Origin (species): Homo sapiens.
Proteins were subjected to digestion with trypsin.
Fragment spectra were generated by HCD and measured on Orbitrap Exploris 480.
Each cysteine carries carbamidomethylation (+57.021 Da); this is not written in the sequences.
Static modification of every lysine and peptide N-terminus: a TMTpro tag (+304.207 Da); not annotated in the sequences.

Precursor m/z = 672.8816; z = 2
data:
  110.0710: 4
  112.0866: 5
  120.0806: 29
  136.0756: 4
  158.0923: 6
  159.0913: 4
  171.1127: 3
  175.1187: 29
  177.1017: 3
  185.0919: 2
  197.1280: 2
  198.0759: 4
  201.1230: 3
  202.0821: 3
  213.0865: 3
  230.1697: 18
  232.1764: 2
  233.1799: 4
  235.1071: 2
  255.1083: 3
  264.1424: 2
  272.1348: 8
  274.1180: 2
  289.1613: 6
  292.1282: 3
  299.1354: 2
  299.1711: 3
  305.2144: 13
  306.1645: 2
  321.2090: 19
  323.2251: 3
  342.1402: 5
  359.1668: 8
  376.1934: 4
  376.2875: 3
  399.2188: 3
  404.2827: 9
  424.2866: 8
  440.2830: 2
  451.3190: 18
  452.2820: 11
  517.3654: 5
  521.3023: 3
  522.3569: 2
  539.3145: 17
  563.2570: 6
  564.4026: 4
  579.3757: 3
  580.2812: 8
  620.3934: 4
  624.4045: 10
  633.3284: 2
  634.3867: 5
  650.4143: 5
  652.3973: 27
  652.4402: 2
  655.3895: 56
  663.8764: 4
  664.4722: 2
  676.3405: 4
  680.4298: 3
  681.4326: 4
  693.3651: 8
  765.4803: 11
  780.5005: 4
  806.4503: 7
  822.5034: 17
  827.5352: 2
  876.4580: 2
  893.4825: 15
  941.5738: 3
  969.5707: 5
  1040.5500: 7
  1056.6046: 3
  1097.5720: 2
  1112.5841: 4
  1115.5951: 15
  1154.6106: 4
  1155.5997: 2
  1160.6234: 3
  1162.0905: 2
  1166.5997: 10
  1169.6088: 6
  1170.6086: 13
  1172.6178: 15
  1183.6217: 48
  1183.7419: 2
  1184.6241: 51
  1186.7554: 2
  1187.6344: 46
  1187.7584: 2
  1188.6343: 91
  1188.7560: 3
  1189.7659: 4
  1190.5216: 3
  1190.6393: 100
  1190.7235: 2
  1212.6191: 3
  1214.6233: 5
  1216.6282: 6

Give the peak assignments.
y1 +R (175.1187), y2 +N (289.1613), y3 +S (376.1934), y5 +GF (580.2812), y6 +I (693.3651), y7 +I (806.4503), y8 +S (893.4825), b1 +F (452.2820), b2 +S (539.3145), b3 +I (652.3973), b4 +I (765.4803), b5 +G (822.5034), b6 +F (969.5707), b7 +S (1056.6046), y1-17 (158.0923), y2-17 (272.1348), y3-17 (359.1668), y5-17 (563.2570), y6-17 (676.3405), y8-17 (876.4580), b2-18 (521.3023), b3-18 (634.3867), a1 (424.2866), a3 (624.4045), a6 (941.5738), p-18^2 (663.8764), int(GFS-18) (274.1180), int(GFS) (292.1282), immonium R-17 (112.0866), immonium F (120.0806), cleaved tag (305.2144)

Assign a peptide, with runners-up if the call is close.
- FSIIGFSNR - 99%

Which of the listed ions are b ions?
b1, b2, b3, b4, b5, b6 and b7.

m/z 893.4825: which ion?
At m/z 893.4825: y8, corresponding to the last 8 residues (SIIGFSNR), charge 1+.